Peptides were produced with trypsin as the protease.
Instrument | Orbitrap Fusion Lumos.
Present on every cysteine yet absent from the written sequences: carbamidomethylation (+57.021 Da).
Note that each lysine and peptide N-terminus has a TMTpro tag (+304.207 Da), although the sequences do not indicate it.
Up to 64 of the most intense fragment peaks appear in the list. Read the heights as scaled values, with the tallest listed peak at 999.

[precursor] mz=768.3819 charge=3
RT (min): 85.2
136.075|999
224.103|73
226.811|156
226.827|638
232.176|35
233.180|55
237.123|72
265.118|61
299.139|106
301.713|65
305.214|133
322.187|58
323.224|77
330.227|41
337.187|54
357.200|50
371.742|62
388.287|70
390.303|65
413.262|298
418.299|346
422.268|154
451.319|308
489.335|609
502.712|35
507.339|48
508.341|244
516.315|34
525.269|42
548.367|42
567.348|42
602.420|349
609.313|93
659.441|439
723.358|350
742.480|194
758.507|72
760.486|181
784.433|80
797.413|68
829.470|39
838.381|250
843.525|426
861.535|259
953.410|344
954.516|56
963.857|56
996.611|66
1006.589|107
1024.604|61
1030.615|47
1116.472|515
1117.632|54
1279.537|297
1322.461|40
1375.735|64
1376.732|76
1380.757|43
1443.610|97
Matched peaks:
y2 322.19
y4 609.31
y5 723.36
y6 838.38
y7 953.41
y8 1116.47
y9 1279.54
b1 418.30
b2 489.34
b3 602.42
b4 659.44
b5 760.49
b6 861.54
b7 1024.60
b5-H2O 742.48
b6-H2O 843.53
b7-H2O 1006.59
a1 390.30
int. TY-CO 237.12
int. TY 265.12
Imm-Y 136.08
cleaved tag 305.21
Best match: IALGTTYYYDDNWTFR
Confidence in the match: 0.99
Molecular formula: C102[13C]7H152N22[15N]2O31 | Calculated mass: 2302.1231 Da | Precursor error: +0.3 ppm | Bonds covered: 13 of 15 | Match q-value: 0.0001 | Precursor neutral mass: 2302.124 Da | Residues whose order the peaks leave open: W13-T14, F15-R16